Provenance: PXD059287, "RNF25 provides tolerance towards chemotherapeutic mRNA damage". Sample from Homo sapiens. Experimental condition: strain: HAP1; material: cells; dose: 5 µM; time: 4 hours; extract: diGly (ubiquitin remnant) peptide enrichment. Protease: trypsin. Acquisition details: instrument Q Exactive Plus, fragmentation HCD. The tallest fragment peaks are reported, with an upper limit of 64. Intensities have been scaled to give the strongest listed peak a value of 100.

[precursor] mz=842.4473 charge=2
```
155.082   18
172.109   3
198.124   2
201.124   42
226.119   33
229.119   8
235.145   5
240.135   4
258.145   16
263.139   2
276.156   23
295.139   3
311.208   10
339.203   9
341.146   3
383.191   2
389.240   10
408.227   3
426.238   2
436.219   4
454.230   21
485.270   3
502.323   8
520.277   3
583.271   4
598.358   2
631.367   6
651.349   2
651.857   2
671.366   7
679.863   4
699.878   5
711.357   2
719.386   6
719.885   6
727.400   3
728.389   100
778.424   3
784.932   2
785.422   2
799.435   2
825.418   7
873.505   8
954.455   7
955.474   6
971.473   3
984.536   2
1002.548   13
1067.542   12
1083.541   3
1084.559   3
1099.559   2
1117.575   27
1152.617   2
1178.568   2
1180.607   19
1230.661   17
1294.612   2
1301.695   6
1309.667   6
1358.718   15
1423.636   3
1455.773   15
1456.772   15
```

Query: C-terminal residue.
Residue: lysine (K).

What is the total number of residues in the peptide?
14 amino acid residues.

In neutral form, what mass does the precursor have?
Result 1682.880 Da; calc: (m/z − 1.00728) × 2.

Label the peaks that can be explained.
276.156 y2+; 389.240 y3+; 502.323 y4+; 631.367 y5+; 873.505 y6+; 1002.548 y7+; 1117.575 y8+; 1230.661 y9+; 1301.695 y10+; 651.349 y10++; 1358.718 y11+; 679.863 y11++; 1455.773 y12+; 728.389 y12++; 784.932 y13++; 229.119 b2+; 383.191 b4+; 454.230 b5+; 258.145 y2-H2O+; 984.536 y7-H2O+; 1099.559 y8-H2O+; 719.386 y12-H2O++; 436.219 b5-H2O+; 583.271 b10-NH3++; 201.124 a2+; 426.238 a5+; 155.082 internal PG; 226.119 internal PGA; 339.203 internal LPGA; 485.270 internal K[GG]EL; 598.358 internal K[GG]ELI; 719.885 y12-H2O++ isotope; 1456.772 y12+ isotope

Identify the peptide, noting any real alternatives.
{"DLPGALDEK[GG]ELIEK": "99%"}

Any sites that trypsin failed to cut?
No, none.

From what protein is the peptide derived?
ADP-ribosylation factor-like protein 8A (ARL8A, Q96BM9), residues 133 to 146.

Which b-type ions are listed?
b2, b4 and b5.